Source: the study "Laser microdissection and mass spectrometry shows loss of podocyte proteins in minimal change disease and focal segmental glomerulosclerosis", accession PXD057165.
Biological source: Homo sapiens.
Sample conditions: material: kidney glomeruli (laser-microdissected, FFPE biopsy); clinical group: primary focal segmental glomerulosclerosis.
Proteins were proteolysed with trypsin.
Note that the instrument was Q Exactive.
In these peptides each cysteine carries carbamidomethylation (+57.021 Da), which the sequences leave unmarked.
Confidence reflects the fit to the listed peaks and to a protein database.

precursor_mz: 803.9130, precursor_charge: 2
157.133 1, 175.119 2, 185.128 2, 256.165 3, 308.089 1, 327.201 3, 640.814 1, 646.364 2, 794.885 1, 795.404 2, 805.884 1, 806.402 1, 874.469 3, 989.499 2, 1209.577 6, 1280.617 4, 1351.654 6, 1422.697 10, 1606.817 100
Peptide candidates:
* ALAAAGYDVEK(me2)NNSR, probability 85%
Monoisotopic mass: 1605.8111 Da | Share of listed intensity explained: 97% | Cleavages seen: 8 of 14 | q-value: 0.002 | Order taken from the database: A1-L2, G6-Y7, V9-E10, K11-S14
Identified fragments: a2 at 157.133, y1 at 175.119, b2 at 185.128, b3 at 256.165, b4 at 327.201, y11++ at 640.814, y5 at 646.364, prec-NH3++ at 795.404, y7 at 874.469, y8 at 989.499, y10 at 1209.577, y11 at 1280.617, y12 at 1351.654, y13 at 1422.697, prec at 1606.817